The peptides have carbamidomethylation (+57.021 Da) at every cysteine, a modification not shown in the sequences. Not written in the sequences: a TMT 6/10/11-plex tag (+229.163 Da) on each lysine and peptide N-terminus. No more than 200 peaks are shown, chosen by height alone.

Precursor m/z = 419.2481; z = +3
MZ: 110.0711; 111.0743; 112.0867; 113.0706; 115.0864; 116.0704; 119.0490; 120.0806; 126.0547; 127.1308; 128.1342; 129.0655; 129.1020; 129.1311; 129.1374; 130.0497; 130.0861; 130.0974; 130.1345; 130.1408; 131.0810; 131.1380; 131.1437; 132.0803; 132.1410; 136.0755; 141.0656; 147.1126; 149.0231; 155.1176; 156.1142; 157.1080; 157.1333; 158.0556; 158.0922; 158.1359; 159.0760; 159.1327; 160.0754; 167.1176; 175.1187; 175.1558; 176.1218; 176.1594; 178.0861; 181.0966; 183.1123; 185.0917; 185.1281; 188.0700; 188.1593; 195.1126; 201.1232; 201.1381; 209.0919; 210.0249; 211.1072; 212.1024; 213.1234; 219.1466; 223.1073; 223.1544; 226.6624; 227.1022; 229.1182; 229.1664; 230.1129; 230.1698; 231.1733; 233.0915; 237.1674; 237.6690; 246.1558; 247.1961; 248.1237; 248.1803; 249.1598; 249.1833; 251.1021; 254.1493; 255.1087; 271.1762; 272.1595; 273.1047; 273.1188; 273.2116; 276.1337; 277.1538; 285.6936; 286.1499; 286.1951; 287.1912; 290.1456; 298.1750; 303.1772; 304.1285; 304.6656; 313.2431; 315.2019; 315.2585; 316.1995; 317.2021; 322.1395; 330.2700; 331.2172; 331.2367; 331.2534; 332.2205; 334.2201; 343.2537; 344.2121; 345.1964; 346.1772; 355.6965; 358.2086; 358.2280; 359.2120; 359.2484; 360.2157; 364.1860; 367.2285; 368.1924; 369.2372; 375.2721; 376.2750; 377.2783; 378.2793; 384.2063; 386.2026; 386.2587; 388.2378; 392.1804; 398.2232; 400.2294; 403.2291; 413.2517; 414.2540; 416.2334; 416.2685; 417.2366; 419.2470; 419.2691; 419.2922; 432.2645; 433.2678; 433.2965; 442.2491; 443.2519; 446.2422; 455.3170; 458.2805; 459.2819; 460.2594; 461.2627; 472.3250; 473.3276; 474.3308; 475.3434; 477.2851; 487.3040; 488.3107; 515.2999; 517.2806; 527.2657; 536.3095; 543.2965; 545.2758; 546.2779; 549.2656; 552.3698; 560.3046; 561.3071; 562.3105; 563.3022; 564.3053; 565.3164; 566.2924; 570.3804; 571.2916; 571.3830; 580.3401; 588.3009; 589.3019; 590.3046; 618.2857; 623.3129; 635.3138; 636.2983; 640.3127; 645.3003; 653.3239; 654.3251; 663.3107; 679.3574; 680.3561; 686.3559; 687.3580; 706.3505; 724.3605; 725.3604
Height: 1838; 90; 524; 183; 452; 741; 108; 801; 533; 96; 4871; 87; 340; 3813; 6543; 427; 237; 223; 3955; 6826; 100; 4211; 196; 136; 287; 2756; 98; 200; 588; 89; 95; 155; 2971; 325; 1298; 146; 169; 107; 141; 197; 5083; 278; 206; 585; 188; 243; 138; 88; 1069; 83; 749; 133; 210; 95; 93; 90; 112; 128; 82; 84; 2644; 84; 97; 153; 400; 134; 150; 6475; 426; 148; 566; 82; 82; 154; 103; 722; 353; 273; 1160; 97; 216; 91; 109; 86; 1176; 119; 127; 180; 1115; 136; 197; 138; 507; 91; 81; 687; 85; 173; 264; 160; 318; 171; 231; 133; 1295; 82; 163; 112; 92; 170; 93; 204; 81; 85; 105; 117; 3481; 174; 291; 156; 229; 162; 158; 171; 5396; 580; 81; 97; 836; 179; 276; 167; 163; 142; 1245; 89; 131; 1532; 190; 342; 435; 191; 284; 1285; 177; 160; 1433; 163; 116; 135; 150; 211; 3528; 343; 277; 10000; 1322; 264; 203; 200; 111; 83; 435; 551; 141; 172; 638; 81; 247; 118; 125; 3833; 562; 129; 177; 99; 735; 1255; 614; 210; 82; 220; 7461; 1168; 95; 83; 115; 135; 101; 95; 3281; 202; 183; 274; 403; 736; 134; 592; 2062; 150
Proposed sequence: ETEPPPK
Reliability: 0.98
Modified residues: only the fixed ones
Formula: C51[13C]8H96N10[15N]2O17
Share of listed intensity explained: 60%
Backbone bonds with an ion: 6 of 6
From protein: DNA ligase 1 (LIG1, P18858)
Precursor neutral mass: 1254.722 Da
Peak labels: 473.3276: y2, 589.3019: b3, 130.1408: reporter ion, 129.1374: reporter ion, 230.1698: whole tag, 376.2750: y1, 128.1342: reporter ion, 131.1380: reporter ion, 130.1345: reporter ion, 561.3071: a3, 129.1311: reporter ion, 460.2594: b2, 359.2120: b1, 442.2491: b2-H2O, 474.3308: y2 13C, 331.2172: a1, 432.2645: a2, 570.3804: y3, 590.3046: b3 13C, 285.6936: y3^2, 686.3559: b4, 571.2916: b3-H2O, 377.2783: y1 13C, 237.1674: y2^2, 562.3105: a3 13C, 419.2470: precursor^3, 231.1733: whole tag 13C, 461.2627: b2 13C, 360.2157: b1 13C, 132.1410: reporter ion 13C, 571.3830: y3 13C, 167.1176: internal-PP-CO, 286.1951: y3^2 13C, 131.1437: reporter ion, 433.2678: a2 13C, 359.2484: y1-NH3, 443.2519: b2-H2O 13C, 227.1022: internal-EP, 455.3170: y2-H2O, 687.3580: b4 13C, 195.1126: internal-PP, 552.3698: y3-H2O, 332.2205: a1 13C, 127.1308: reporter ion, 209.0919: internal-EP-H2O, 334.2201: y4^2, 237.6690: y2^2 13C, 378.2793: y1 13C2

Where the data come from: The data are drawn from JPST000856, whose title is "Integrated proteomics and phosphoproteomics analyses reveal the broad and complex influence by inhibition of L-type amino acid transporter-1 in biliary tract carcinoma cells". organism=Homo sapiens. Sample details: strain: KKU-100; material: biliary tract cancer cells; extract: whole proteome. Enzymatic digestion was performed using trypsin. MS/MS acquired on Q Exactive.